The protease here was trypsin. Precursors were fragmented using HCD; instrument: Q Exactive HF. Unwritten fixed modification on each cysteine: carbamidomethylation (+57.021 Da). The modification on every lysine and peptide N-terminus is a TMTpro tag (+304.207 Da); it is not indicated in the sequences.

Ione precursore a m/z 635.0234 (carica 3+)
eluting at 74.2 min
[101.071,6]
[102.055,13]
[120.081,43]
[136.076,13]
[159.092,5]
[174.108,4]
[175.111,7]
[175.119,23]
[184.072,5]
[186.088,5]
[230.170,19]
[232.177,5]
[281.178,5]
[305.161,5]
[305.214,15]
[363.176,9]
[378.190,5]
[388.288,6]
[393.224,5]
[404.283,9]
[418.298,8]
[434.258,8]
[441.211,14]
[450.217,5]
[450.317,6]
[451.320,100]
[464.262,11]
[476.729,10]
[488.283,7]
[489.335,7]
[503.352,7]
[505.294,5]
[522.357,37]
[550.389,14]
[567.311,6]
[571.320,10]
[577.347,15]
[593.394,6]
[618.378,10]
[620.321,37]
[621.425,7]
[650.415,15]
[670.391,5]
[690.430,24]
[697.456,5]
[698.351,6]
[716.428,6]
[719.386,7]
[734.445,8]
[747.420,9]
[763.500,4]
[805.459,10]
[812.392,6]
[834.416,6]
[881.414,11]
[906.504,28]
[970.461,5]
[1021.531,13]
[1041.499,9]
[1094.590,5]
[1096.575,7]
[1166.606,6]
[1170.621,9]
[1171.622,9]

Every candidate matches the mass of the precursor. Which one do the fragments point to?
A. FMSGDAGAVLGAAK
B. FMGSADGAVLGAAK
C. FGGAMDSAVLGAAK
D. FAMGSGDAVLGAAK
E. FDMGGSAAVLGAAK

E, namely FDMGGSAAVLGAAK. b and y ions matched in the spectrum: 7 for A, 7 for B, 7 for C, 7 for D and 10 for E.

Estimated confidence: very high, 99%
Ion assignments: y1 (451.320), y2 (522.357), y3 (593.394), y4 (650.415), y5 (763.500), b2 (567.311), b3 (698.351), b5 (812.392), b7 (970.461), b8 (1041.499), b6-H2O (881.414), imm(F) (120.081), whole tag (305.214)
Likely co-fragmented peptide: EADVDGDGQINYEEFVK [z=4] - b2 (505.294), y2 (550.389), b3 (620.321), y3 (697.456), b4 (719.386), b5 (834.416)